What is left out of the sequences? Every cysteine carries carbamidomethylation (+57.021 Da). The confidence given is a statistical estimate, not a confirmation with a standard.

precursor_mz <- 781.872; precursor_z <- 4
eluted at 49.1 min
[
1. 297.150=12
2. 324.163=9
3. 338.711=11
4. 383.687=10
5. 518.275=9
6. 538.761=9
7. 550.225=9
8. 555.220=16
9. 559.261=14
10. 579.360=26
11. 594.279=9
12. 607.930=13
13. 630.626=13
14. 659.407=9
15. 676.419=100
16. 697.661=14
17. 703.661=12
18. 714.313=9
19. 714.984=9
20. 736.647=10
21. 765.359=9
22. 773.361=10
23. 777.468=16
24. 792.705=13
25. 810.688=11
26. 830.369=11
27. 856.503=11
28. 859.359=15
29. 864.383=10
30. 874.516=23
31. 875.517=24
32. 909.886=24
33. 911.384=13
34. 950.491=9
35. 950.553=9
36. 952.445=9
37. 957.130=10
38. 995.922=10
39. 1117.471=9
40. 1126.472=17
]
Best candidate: CPPEAPIFDEDKMQCVATCPTPPLPPR as its M+1 isotope, 0.90
Formula: C135H211N35O42S4
Explained intensity: 45%
Source protein: Mucin-5AC (MUC5AC, P98088)
Protein positions: 1210-1236
Stretches of unproven order: C1-A5, P6-I7, F8-C15, V16-C19, P23-R27
Ion assignments:
y5: 579.360
y6: 676.419
y6^2: 338.711
y7: 777.468
y8: 874.516
b5: 555.220
b7: 765.359
b15^2: 909.886
y8-H2O: 856.503
y8 isotope: 875.517

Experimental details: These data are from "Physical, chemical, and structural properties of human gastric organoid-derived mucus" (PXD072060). The study covers Homo sapiens and Sus scrofa domesticus. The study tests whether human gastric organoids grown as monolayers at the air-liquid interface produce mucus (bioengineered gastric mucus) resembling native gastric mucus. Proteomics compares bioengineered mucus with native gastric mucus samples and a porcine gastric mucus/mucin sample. Digestion protease: trypsin. Instrument: Bruker Daltonics timsTOF series.